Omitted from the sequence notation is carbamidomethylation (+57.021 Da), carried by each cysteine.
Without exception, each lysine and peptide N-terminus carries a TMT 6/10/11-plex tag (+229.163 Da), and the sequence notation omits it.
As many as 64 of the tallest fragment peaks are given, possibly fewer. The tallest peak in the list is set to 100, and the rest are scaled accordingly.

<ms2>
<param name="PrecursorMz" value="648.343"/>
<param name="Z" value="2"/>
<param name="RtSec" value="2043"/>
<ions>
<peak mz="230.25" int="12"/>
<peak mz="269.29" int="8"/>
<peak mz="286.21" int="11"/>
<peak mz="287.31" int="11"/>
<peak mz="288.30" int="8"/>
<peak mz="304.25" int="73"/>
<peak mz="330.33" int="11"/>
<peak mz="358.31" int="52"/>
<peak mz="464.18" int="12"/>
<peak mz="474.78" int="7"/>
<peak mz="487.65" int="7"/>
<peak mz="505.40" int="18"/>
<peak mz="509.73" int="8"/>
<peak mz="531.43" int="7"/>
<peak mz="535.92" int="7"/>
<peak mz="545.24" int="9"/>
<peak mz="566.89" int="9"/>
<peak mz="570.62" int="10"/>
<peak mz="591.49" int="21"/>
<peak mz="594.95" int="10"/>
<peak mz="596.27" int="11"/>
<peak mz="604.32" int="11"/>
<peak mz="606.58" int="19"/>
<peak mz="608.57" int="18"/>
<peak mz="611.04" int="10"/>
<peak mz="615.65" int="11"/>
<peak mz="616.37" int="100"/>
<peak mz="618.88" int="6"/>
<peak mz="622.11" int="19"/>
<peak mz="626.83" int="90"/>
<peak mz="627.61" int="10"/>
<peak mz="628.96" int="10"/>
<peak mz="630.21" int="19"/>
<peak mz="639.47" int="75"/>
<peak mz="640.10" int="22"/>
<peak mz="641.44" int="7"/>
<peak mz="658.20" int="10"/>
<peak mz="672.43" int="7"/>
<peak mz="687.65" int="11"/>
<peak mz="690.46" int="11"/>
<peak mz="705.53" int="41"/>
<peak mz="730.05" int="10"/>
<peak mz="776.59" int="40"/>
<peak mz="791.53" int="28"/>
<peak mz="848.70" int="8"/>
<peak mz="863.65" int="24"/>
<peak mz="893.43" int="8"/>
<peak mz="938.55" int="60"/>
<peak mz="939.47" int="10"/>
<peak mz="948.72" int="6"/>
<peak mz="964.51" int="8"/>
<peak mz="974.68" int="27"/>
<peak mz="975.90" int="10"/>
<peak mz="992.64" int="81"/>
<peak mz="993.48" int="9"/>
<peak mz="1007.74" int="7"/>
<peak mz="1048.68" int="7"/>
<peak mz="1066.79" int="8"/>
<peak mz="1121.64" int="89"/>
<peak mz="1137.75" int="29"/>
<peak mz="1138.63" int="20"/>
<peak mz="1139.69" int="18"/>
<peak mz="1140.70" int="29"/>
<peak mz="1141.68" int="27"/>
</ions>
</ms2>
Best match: QFTVASEER
P(correct): 99%
Chemical formula: C53[13C]4H91N14[15N]O19
Matched intensity: 52%
Taxon: Mus musculus
Interpreted peaks:
304.25  y2
591.49  y5
690.46  y6
791.53  y7
938.55  y8
358.31  b1
505.40  b2
606.58  b3
705.53  b4
776.59  b5
863.65  b6
992.64  b7
1121.64  b8
286.21  y2-H2O
672.43  y6-H2O
974.68  b7-H2O
330.33  a1
287.31  y2-NH3 or y5-H2O++
639.47  precursor-H2O++
939.47  y8 isotope
993.48  b7 isotope

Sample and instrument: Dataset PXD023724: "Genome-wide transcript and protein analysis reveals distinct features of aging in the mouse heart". The analysed material came from Mus musculus. Sample conditions: strain: Diversity Outbred; material: heart; mixed in run: 10 mice of ages 6, 12 and 18 months, both sexes. Proteins were proteolysed with trypsin. Acquisition details: instrument Orbitrap Fusion, fragmentation CID. Expect fragment mass errors of up to 0.5 m/z.